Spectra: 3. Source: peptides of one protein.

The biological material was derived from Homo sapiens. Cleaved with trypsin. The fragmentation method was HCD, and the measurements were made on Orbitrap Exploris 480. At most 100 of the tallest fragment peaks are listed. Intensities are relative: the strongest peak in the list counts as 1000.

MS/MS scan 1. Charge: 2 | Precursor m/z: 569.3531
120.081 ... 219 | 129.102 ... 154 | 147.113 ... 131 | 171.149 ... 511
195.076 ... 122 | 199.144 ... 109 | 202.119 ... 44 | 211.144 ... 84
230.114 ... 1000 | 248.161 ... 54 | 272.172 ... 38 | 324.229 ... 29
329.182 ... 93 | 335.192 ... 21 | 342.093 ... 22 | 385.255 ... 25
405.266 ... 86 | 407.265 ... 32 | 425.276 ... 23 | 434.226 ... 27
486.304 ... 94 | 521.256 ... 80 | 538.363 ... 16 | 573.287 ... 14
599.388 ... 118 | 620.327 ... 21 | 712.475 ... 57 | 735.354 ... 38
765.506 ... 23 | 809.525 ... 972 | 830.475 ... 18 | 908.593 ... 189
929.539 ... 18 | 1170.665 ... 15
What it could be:
#1 TQVPLITLPR (99%)
Assignments: [(272.172, "y2"), (385.255, "y3"), (486.304, "y4"), (599.388, "y5"), (712.475, "y6"), (809.525, "y7"), (405.266, "y7++"), (908.593, "y8"), (230.114, "b2"), (329.182, "b3"), (202.119, "a2"), (211.144, "internal PL"), (324.229, "internal PLI"), (425.276, "internal PLIT"), (538.363, "internal PLITL")]

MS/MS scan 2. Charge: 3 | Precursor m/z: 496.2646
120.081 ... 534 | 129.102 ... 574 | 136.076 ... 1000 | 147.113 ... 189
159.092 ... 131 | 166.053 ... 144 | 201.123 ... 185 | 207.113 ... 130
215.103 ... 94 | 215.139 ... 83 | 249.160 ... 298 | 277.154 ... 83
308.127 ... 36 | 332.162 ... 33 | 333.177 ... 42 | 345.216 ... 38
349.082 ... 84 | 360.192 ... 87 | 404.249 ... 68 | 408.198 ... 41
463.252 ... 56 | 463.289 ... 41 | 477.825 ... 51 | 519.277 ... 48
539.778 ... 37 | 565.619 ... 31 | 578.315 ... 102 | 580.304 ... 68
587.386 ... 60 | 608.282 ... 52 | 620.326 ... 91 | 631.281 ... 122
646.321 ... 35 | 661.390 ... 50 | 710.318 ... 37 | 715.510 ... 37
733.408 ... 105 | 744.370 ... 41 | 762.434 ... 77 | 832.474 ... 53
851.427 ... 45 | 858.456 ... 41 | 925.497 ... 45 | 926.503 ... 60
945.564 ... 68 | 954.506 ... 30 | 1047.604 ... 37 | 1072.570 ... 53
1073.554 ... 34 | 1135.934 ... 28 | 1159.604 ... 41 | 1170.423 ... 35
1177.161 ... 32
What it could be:
#1 VDISFYTSLKGEK (99%)
Assignments: [(147.113, "y1"), (333.177, "y3"), (661.390, "y6"), (762.434, "y7"), (925.497, "y8"), (463.252, "y8++"), (1072.570, "y9"), (1159.604, "y10"), (580.304, "y10++"), (215.103, "b2"), (129.102, "y1-H2O"), (201.123, "internal IS"), (120.081, "F immonium"), (136.076, "Y immonium")]

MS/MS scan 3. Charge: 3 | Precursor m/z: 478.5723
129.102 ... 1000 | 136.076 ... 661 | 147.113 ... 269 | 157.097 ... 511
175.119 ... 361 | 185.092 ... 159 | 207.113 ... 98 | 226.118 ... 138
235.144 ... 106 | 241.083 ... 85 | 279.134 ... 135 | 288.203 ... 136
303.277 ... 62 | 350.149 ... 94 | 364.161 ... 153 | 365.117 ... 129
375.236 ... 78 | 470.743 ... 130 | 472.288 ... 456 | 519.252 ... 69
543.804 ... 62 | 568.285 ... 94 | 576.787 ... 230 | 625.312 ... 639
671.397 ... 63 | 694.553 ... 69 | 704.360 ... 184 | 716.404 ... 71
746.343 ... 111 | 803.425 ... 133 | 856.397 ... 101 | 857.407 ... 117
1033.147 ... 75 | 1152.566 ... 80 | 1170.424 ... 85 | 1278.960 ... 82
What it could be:
#1 SPPPDHVEVETAR (99%)
Assignments: [(175.119, "y1"), (704.360, "y6"), (803.425, "y7"), (470.743, "y8++"), (1152.566, "y10"), (576.787, "y10++"), (625.312, "y11++"), (185.092, "b2"), (519.252, "y9-H2O++"), (157.097, "a2"), (350.149, "internal PDH")]

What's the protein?
5'-3' DNA helicase ZGRF1 (ZGRF1, Q86YA3).